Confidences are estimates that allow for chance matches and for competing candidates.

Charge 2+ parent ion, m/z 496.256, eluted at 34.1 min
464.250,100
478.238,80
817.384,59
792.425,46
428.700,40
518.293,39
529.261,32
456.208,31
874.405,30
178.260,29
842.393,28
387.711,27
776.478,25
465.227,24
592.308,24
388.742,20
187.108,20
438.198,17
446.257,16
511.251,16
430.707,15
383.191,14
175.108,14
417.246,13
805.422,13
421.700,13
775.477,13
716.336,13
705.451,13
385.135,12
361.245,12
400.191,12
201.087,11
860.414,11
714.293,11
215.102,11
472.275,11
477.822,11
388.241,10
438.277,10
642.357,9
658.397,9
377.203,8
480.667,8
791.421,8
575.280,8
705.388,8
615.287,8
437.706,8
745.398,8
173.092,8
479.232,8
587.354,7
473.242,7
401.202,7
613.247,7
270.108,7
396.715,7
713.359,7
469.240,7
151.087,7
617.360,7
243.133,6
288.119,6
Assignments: 417.246: y3 +REL, 518.293: y4 +T, 617.360: y5 +V, 791.421: y7 +SS, 201.087: b2 +EA, 288.119: b3 +S, 860.414: b8, 430.707: b8++, 243.133: y2-H2O, 270.108: b3-H2O, 456.208: b5-H2O, 713.359: b7-H2O, 842.393: b8-H2O, 421.700: b8-H2O++, 173.092: a2
Call: EASSVTREL, 99%
Formula: C40H70N12O17
Calculated monoisotopic mass: 990.4982 Da
Intensity explained: 19%
Source protein: Zinc finger CCCH domain-containing protein 18 (ZC3H18, Q86VM9)
Residues: 115-123
Neutral mass: 990.497 Da
Residues the ladder does not order: E1-A2, R7-E8

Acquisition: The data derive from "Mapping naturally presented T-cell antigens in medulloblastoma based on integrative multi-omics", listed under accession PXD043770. The biological material was derived from Homo sapiens. Recorded for this sample: material: brain tumor tissue; clinical group: medulloblastoma; extract: HLA class I immunoprecipitation (W6/32). Protease: none. MS2 spectra: CID, acquired on Orbitrap Fusion Lumos.